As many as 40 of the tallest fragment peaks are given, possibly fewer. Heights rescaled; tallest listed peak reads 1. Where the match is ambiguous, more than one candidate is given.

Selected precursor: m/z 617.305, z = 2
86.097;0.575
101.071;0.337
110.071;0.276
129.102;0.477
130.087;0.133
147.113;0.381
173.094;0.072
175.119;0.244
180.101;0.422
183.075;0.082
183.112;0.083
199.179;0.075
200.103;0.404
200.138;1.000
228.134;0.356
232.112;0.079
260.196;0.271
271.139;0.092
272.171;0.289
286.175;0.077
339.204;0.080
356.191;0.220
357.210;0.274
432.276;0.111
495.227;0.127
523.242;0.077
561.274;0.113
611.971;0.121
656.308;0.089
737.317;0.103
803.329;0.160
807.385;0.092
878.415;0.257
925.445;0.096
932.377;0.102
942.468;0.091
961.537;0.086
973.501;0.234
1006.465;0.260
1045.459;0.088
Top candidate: NLQAM(+15.99)VNHYK, probability 0.99
Mods: oxidation on M5 | Share of listed intensity explained: 60% | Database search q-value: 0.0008 | Measured neutral mass: 1232.595 Da
Annotation: 200.14 (a2), 86.10 (imm. L/I), 129.10 (y1-H2O), 200.10 (QA internal), 147.11 (y1), 228.13 (b2), 101.07 (imm. Q), 110.07 (imm. H), 1006.47 (y8), 878.42 (y7), 356.19 (b3), 130.09 (y1-NH3), 495.23 (y8-NH3++), 561.27 (y4), 807.39 (y6), 656.31 (b6-NH3)

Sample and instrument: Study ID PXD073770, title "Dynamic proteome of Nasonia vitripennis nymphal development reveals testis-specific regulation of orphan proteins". The sample under study is from Nasonia vitripennis. Enzyme: trypsin. Tandem mass spectra were obtained on Q Exactive HF.